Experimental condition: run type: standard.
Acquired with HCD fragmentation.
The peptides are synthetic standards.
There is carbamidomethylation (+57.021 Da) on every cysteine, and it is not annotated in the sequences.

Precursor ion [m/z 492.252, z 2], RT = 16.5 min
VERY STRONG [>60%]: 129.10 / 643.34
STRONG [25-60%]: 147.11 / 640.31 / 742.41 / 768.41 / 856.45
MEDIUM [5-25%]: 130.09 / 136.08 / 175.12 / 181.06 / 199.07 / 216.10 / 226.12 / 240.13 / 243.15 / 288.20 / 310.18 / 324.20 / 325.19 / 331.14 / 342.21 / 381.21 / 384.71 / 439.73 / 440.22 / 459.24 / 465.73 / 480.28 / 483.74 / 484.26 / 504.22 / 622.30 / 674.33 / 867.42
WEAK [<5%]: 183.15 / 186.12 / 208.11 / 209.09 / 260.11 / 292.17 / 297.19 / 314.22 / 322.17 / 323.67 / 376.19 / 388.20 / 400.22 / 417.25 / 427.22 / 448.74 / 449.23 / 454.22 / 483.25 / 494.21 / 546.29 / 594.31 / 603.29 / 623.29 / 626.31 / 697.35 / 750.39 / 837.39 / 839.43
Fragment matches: 147.11 y1, 310.18 y2, 381.21 y3, 480.28 y4, 640.31 y5, 768.41 y6, 384.71 y6++, 448.74 y7++, 216.10 b2, 504.22 b4, 603.29 b5, 674.33 b6, 837.39 b7, 129.10 y1-H2O, 130.09 y1-NH3, 292.17 y2-H2O, 376.19 y6-NH3++, 440.22 y7-NH3++, 199.07 b2-NH3, 483.25 parent-H2O++, 483.74 parent-NH3++, 331.14 internal CVA, 388.20 internal KCV, 459.24 internal KCVA, 494.21 internal CVAY, 136.08 immonium Y
Assignment: SQKCVAYK
Probability: 99%
Mods: only the fixed ones; Formula: C42H70N12O13S; Matched intensity: 49%; Cleavages seen: 7 of 7; Precursor neutral mass: 982.489 Da; Order not shown by the fragments: none
Probable second peptide in the scan: KNVPEEIR (2+), giving 175.12 y1, 243.15 b2, 288.20 y2, 342.21 b3, 417.25 y3, 546.29 y4, 643.34 y5, 697.35 b6, 742.41 y6, 856.45 y7